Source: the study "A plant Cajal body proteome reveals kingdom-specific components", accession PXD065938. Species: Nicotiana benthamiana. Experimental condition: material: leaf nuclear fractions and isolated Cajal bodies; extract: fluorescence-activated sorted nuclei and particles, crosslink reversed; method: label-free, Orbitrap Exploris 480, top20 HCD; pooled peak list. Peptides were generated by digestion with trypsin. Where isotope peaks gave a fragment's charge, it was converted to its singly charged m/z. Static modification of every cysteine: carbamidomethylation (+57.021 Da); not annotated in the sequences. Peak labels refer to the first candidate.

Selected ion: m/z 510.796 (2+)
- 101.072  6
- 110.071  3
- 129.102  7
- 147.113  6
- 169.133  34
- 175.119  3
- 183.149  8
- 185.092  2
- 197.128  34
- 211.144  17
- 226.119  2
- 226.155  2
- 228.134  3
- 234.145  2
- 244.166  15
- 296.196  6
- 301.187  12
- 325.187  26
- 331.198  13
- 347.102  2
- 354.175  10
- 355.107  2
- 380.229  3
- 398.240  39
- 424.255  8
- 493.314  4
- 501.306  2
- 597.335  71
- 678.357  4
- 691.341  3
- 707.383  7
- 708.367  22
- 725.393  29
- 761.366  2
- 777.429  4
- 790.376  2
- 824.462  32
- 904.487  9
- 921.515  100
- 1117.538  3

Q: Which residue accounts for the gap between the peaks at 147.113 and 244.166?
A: The spacing of 97.053 matches proline (P), whose residue mass is 97.053.

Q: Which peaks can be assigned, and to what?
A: 921.515 (y8); 597.335 (y5); 169.133 (a2); 197.128 (b2); 824.462 (y7); 725.393 (y6); 325.187 (internal-PVQ); 708.367 (y6-NH3); 244.166 (y2); 354.175 (internal-QPQ); 904.487 (y8-NH3); 424.255 (b4); 129.102 (y1-H2O); 147.113 (y1); 101.072 (imm. Q); 296.196 (b3); 678.357 (internal-PVQPQQ); 777.429 (b7); 228.134 (internal-VQ); 226.119 (internal-QP); 226.155 (y2-H2O)

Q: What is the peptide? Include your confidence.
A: VPVQPQQPK
Probability correct: 0.99